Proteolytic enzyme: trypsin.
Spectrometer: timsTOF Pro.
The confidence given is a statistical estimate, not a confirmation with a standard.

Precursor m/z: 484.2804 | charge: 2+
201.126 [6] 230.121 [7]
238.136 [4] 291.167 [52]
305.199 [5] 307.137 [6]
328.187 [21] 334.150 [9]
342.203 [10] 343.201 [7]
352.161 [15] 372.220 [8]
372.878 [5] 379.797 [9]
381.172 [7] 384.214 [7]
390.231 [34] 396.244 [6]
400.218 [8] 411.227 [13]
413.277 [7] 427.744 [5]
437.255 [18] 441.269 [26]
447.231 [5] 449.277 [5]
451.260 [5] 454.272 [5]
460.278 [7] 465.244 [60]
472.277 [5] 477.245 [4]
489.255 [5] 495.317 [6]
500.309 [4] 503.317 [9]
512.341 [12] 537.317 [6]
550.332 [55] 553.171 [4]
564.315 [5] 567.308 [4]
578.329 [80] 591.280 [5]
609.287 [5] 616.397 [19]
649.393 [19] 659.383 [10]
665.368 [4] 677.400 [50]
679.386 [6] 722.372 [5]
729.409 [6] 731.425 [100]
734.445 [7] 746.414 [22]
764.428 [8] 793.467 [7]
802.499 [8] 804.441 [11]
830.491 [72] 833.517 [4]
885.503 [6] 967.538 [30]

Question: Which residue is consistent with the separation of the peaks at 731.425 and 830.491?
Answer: That is a gap of 99.066, so it matches valine (V) (residue mass 99.068).

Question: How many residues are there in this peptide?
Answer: The peptide is 9 residues long.

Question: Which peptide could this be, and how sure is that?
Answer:
* HVDLLVSGK, 0.99

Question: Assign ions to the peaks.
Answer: 731.425 y7, 578.329 b5, 830.491 y8, 465.244 b4, 550.332 a5, 291.167 y3, 677.400 b6, 390.231 y4, 441.269 internal-VDLL, 746.414 b7-H2O, 328.187 internal-VDL, 616.397 y6, 352.161 b3, 411.227 b8++, 342.203 internal-DLL, 659.383 b6-H2O, 503.317 y5, 334.150 b3-H2O, 372.220 y4-H2O, 764.428 b7, 413.277 internal-LLVS, 447.231 b4-H2O

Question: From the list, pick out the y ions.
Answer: y3, y4, y5, y6, y7 and y8.